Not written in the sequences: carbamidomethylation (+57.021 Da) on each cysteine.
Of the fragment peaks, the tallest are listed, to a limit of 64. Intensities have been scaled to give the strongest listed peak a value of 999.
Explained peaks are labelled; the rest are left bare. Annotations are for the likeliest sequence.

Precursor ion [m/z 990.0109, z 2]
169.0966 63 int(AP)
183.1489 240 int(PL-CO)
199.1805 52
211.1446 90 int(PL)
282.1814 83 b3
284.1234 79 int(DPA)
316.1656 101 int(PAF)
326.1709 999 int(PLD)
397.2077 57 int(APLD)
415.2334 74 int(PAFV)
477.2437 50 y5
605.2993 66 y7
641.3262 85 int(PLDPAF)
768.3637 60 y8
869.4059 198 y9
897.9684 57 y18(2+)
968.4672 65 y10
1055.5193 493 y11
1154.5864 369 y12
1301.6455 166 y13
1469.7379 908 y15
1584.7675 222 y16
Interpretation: LAPLDPAFVSVTYGAGGSTR
Certainty: 99%
PTMs: none; Molecular formula: C89H139N23O28; Theoretical neutral mass: 1978.0160 Da; Precursor error: -4.4 ppm; Matched intensity: 99%; Backbone bonds with an ion: 12 of 19; Neutral mass: 1978.007 Da

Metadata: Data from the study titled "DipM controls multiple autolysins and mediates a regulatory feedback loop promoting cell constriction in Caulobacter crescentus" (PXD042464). Material from Caulobacter vibrioides was analysed. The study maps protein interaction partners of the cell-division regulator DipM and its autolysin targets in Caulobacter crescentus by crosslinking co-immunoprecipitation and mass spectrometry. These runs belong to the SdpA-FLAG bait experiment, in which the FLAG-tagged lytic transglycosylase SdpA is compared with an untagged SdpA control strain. Recorded for this sample: strain: NA1000 derivative; material: cells; extract: anti-FLAG co-immunoprecipitation after formaldehyde crosslinking. The protein sample was treated with trypsin for digestion. How were the spectra acquired? On Q Exactive Plus, using HCD.